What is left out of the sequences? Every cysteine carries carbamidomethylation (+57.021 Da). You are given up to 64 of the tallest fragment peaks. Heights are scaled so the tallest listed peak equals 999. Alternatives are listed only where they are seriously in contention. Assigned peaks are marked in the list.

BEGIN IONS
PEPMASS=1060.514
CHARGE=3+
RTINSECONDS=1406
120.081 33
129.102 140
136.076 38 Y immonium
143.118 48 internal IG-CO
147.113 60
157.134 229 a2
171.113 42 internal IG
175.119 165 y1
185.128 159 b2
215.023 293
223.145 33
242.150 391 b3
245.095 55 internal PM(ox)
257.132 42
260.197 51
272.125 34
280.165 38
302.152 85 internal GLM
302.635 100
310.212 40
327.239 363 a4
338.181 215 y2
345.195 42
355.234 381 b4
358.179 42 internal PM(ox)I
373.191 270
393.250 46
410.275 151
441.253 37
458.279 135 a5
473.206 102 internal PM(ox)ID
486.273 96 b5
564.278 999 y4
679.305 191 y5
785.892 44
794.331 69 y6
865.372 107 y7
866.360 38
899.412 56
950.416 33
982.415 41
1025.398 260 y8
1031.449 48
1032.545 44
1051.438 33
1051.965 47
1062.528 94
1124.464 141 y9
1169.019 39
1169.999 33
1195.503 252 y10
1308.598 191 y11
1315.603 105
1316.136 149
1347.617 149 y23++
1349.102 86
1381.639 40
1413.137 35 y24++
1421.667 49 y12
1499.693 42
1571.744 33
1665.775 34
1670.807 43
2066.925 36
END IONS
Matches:
  AIGLMPM(ox)IDQGEKDDKIIAVCADDPEYR: firm
Matched intensity: 66%
Bond coverage: 15 of 27
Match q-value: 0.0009

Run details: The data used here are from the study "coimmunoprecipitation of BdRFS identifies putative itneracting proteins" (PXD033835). This one is from Brachypodium distachyon. Experimental condition: material: leaf; health: healthy; extract: co-immunoprecipitation eluate, in-gel trypsin digest. Digestion protease: trypsin. Fragment spectra were generated by HCD and measured on Q Exactive HF.